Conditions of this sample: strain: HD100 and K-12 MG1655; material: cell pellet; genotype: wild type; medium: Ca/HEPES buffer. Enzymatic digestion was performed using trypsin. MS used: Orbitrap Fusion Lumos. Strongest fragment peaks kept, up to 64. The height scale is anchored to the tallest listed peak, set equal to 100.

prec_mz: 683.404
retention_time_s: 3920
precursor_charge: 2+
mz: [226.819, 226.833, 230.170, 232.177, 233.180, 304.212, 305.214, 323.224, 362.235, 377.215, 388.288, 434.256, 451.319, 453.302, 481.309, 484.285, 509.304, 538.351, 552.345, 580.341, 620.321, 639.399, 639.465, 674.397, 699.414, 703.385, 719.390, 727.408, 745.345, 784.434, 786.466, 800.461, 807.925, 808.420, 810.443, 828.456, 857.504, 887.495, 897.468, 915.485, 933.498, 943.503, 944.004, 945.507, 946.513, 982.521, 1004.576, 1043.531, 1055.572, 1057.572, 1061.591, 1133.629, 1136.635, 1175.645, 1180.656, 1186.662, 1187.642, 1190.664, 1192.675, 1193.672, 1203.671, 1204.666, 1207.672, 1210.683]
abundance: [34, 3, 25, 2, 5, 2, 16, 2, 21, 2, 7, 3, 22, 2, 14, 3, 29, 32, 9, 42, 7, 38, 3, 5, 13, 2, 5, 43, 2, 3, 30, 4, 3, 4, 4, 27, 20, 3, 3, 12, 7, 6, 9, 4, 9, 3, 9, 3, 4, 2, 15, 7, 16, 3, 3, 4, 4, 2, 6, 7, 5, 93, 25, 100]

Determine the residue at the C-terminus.
The residue is lysine (K).

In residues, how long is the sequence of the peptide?
A total of 7 residues.

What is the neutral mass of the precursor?
That works out to 1364.793 Da: (m/z − 1.00728) × 2.

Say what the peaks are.
451.319 -> y1 +K[TMTpro], 538.351 -> y2 +S, 639.399 -> y3 +T, 786.466 -> y4 +F, 857.504 -> y5 +A, 1004.576 -> y6 +F, 362.235 -> b1 +[TMTpro]-G, 509.304 -> b2 +F, 580.341 -> b3 +A, 727.408 -> b4 +F, 828.456 -> b5 +T, 915.485 -> b6 +S, 810.443 -> b5-18, 481.309 -> a2, 552.345 -> a3, 699.414 -> a4, 800.461 -> a5, 887.495 -> a6, 674.397 -> p-18^2+, 305.214 -> whole tag

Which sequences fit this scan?
[TMTpro]-GFAFTSK[TMTpro]
Match confidence: firm

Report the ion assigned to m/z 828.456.
m/z 828.456 represents b5, namely the first 5 residues (GFAFT), charge 1+.

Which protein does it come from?
NADH-quinone oxidoreductase subunit B (nuoB, Q6MIR4), residues 27 to 33.